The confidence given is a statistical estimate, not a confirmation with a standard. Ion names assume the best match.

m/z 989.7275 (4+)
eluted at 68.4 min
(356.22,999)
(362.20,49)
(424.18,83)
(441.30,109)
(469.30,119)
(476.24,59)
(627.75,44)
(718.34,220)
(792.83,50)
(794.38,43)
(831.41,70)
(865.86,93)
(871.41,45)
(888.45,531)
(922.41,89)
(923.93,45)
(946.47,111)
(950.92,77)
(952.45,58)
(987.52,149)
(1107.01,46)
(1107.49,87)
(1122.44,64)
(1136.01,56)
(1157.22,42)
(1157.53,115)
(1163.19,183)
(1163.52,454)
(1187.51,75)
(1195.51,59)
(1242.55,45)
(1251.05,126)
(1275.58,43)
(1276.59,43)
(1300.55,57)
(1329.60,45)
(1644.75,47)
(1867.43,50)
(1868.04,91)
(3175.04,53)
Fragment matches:
b3: 356.22
y4: 362.20
int(PGPGD): 424.18
a4: 441.30
b4: 469.30
y5: 476.24
y7: 718.34
y17++: 794.38
y8: 831.41
y9-NH3: 871.41
y9: 888.45
y10: 987.52
y35+++: 1163.19
y35+++ isotope: 1163.52
y13: 1275.58
y13 isotope: 1276.59
y14-NH3: 1329.60
y18: 1644.75
Suggested sequence: ILEIPGPGDNQHFGDLHQTELGPSGAGCQVGINQNGTGK (prob. 0.60)
Observed mass: 3954.881 Da

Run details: Sample source (organism): Homo sapiens. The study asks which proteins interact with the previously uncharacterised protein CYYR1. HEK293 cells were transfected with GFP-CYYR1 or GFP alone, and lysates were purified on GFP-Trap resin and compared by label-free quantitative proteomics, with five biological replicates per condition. Sample conditions: strain: HEK293; material: cell lysate; extract: GFP-Trap affinity pull-down. Digested with trypsin. Instrument: Q Exactive HF-X; fragmentation: HCD.